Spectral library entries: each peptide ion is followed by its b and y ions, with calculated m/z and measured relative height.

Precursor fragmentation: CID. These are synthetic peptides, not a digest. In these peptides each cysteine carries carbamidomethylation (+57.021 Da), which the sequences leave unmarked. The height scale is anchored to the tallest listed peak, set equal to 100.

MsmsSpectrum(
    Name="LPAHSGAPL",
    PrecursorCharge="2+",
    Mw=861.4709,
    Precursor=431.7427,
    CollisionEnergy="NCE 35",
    mz_array=[132.102,211.144,229.155,282.181,300.192,317.669,357.213,366.195,375.201,419.240,444.245,506.272,563.294,581.304,634.331,652.341,731.383,749.394],
    intensity_array=[2.0,4.0,94.0,3.0,7.0,13.0,8.0,92.0,42.0,8.0,2.0,5.0,5.0,5.0,100.0,10.0,9.0,26.0],
    ion=["y1","b2","y2","b3","y3","b7²⁺","y4","b8²⁺","y8²⁺","b4","y5","b5","b6","y6","b7","y7","b8","y8"]
)

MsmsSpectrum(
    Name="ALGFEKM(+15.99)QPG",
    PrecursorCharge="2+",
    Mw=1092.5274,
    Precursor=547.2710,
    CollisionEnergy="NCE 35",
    mz_array=[173.092,185.128,242.150,301.151,389.218,397.199,426.700,448.186,455.210,461.229,509.755,511.752,518.261,576.281,646.356,705.324,793.391,852.392,909.413,921.450],
    intensity_array=[27.0,5.0,4.0,2.0,8.0,2.0,7.0,5.0,36.0,11.0,38.0,9.0,15.0,14.0,3.0,24.0,8.0,5.0,28.0,100.0],
    ion=["y2","b2","b3","y3","b4","b7²⁺","y7²⁺","y4","y8²⁺","b8²⁺","b9²⁺","y9²⁺","b5","y5","b6","y6","b7","y7","y8","b8"]
)

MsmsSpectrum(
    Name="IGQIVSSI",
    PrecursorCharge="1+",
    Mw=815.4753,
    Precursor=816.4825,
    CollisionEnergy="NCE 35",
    mz_array=[299.171,405.234,412.255,511.324,518.318,598.356,646.377,685.388,703.398],
    intensity_array=[29.0,7.0,31.0,99.0,15.0,50.0,8.0,100.0,46.0],
    ion=["b3","y4","b4","b5","y5","b6","y6","b7","y7"]
)